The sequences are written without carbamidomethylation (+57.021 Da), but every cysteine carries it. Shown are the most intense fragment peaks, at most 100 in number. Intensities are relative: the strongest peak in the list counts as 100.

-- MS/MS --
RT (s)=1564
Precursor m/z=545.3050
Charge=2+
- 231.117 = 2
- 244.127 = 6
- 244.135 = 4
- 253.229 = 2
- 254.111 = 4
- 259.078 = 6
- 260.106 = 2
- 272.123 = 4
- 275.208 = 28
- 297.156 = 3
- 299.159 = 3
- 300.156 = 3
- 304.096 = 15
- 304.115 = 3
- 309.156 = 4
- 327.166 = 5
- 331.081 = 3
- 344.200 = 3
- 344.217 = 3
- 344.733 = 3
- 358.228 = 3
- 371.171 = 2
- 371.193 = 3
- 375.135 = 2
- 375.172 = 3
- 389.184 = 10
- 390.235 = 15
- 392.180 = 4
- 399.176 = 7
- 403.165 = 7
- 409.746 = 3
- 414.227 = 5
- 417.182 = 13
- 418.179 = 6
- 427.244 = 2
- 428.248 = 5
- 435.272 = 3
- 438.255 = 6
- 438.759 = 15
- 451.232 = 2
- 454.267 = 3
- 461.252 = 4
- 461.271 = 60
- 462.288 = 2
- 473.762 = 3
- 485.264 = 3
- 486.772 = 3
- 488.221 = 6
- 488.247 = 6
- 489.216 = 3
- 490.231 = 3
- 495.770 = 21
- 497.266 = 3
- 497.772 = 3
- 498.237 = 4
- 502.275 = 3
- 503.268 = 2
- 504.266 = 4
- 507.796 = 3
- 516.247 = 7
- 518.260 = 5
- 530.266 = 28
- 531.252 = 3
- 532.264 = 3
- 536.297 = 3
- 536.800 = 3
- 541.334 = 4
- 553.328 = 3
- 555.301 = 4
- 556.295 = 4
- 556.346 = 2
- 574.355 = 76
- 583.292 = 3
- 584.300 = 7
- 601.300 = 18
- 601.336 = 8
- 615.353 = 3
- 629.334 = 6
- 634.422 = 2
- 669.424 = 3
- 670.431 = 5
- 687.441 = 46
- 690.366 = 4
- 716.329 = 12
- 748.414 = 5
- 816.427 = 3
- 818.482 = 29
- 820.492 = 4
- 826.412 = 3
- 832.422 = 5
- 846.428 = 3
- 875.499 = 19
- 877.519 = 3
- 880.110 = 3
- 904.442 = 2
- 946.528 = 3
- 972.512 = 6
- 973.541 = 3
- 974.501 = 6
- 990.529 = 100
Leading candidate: VN(deam)GMLLADKK (almost certain, 99%)
Formula: C47H84N12O15S
Monoisotopic mass: 1088.5900 Da
Share of listed intensity explained: 62%
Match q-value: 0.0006
Residues the ladder does not order: none
Interpreted peaks: 244.127 a3, 254.111 b3-H2O, 272.123 b3, 275.208 y2, 300.156 internal-LAD, 304.096 internal-N(deam)GM, 375.172 a4, 390.235 y3, 403.165 b4, 409.746 y7 2+, 417.182 internal-N(deam)GML, 428.248 internal-LADK, 438.255 y8 2+, 461.271 y4, 495.770 y9 2+, 498.237 b5-H2O, 516.247 b5, 536.297 prec-H2O 2+, 536.800 prec-H2O 2+ isotope, 556.346 y5-H2O, 574.355 y5, 601.336 a6, 629.334 b6, 669.424 y6-H2O, 687.441 y6, 818.482 y7, 875.499 y8, 972.512 y9-H2O, 990.529 y9

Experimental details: organism=Adineta vaga. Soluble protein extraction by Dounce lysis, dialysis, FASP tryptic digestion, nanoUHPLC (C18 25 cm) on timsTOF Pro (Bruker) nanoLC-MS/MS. Sample conditions: material: whole animal soluble protein extract. Proteins were digested with trypsin. Mass spectrometer used: timsTOF Pro.